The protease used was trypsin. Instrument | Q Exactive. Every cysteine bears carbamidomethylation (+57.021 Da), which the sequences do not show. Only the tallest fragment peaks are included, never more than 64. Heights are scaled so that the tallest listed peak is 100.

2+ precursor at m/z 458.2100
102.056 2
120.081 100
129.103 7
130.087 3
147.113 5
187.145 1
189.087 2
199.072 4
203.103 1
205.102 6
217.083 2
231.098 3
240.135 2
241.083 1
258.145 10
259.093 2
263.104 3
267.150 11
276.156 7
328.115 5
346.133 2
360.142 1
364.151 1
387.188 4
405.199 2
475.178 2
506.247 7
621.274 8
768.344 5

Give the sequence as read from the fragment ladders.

The precursor at m/z 458.2100 with charge 2+ has a neutral mass of 914.405 Da.

y series, C-terminal end first, starting from the mass of water plus a proton (19.018):
y1 147.113: +128.095 = K
y2 276.156: +129.043 = E
y3 405.199: +129.043 = E
y4 506.247: +101.048 = T
y5 621.274: +115.027 = D
y6 768.344: +147.070 = F
End of the y ladder to MH+: 147.07 = F

The match is FFDTEEK (calculated mass 914.402 Da).

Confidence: very strong
Interpreted peaks: 102.056: imm E | 120.081: imm F | 129.103: y1-H2O | 130.087: y1-NH3 | 147.113: y1 | 189.087: int DT-CO | 199.072: int DT-H2O | 203.103: int TE-CO | 217.083: int DT | 231.098: int TE | 241.083: int EE-H2O | 258.145: y2-H2O | 259.093: int EE | 263.104: int FD | 267.150: a2 | 276.156: y2 | 360.142: int TEE | 364.151: int FDT | 387.188: y3-H2O | 405.199: y3 | 506.247: y4 | 621.274: y5 | 768.344: y6